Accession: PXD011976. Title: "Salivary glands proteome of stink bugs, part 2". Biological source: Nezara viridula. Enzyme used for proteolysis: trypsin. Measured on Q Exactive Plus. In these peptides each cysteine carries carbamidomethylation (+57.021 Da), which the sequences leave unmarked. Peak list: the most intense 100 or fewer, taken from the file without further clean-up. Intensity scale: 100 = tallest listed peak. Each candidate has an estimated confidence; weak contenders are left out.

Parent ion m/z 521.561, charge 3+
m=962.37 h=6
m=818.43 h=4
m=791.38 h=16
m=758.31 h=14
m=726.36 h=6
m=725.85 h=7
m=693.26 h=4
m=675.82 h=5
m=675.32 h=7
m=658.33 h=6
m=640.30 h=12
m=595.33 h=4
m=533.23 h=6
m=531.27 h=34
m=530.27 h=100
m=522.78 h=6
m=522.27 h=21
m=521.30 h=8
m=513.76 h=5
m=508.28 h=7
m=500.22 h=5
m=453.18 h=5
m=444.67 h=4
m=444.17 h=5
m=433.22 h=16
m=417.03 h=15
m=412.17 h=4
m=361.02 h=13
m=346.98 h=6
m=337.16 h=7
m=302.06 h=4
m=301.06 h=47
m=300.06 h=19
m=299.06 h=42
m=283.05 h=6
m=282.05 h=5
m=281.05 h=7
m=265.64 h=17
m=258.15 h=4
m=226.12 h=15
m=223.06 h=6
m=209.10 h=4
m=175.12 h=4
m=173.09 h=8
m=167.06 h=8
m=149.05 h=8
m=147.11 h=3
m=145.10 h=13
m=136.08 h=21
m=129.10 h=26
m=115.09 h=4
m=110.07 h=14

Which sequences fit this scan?
#1 AHQYEEM(ox)GAPGSNR, 0.99

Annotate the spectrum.
110.07  imm H
136.08  imm Y
175.12  y1
209.10  b2
226.12  int GAP
265.64  y5^2
337.16  b3
433.22  y4
444.17  b7-H2O^2
444.67  b7-H2O^2 isotope
453.18  b7^2
500.22  b4
530.27  y5
531.27  y5 isotope
658.33  y7
758.31  b6
962.37  b8

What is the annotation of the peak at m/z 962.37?
The identity of the m/z 962.37 peak is b8: the first 8 residues (AHQYEEMG), charge 1+.

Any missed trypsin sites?
It has none.

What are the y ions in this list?
y1, y4, y5 and y7.